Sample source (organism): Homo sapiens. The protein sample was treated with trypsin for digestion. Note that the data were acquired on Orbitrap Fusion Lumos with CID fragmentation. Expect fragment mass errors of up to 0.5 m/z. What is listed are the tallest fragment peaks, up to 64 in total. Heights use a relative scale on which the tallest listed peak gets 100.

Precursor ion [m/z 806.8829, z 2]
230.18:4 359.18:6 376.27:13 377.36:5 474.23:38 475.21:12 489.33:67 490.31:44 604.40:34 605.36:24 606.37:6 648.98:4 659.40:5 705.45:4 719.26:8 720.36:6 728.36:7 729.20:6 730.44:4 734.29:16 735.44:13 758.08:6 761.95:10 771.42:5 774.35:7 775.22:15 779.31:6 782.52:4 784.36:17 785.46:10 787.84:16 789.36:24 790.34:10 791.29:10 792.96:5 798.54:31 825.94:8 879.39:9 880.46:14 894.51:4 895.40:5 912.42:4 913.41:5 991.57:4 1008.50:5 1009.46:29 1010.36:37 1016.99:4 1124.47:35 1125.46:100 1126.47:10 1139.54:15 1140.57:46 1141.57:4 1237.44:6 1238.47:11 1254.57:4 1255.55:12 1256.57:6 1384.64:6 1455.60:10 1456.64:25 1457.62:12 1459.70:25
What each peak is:
mz,ion
376.27,y(1)
489.33,y(2)
604.40,y(3)
879.39,y(5)
1008.50,y(6)
1139.54,y(7)
1254.57,y(8)
359.18,b(1)
474.23,b(2)
734.29,b(4)
894.51,b(5)
1009.46,b(6)
1124.47,b(7)
377.36,y(1) iso1
475.21,b(2) iso1
Match: (tmt)-EDMEC(cam)DDLK(tmt) (confidence 99%)
Mods: a TMT 6/10/11-plex tag on the N-terminus, carbamidomethylation on C5 and a TMT 6/10/11-plex tag on K9
Formula: C60[13C]8H111N13[15N]2O25S2
Intensity explained: 31%
Bond coverage: 8 of 8
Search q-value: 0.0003
Precursor neutral mass: 1611.751 Da
Residues whose order the peaks leave open: none